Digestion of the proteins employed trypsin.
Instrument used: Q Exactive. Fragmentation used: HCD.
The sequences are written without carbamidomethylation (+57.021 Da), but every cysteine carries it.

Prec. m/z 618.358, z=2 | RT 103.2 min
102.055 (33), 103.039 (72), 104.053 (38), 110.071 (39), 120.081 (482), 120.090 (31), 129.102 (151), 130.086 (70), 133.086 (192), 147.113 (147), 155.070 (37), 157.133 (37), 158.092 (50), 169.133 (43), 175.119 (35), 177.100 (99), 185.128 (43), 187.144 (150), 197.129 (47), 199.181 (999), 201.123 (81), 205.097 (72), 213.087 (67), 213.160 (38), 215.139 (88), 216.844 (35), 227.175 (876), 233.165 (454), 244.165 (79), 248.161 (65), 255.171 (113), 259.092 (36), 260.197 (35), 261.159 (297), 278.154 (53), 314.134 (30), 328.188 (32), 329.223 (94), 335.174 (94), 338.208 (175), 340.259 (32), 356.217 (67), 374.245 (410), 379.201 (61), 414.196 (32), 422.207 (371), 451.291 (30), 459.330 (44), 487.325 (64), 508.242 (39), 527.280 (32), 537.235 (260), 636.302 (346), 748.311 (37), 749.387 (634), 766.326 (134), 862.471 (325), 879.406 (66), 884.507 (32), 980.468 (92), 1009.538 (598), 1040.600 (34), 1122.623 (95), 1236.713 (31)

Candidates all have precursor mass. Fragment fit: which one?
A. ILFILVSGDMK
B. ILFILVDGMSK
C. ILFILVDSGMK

Choose C, ILFILVDSGMK.

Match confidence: near certain, 99%
Fragment matches: 147.113 y1, 278.154 y2, 335.174 y3, 422.207 y4, 537.235 y5, 636.302 y6, 749.387 y7, 862.471 y8, 1009.538 y9, 1122.623 y10, 227.175 b2, 374.245 b3, 487.325 b4, 129.102 y1-H2O, 130.086 y1-NH3, 199.181 a2, 459.330 a4, 213.160 int LV, 233.165 int LF-CO, 261.159 int LF, 328.188 int LVD, 104.053 imm. M, 120.081 imm. F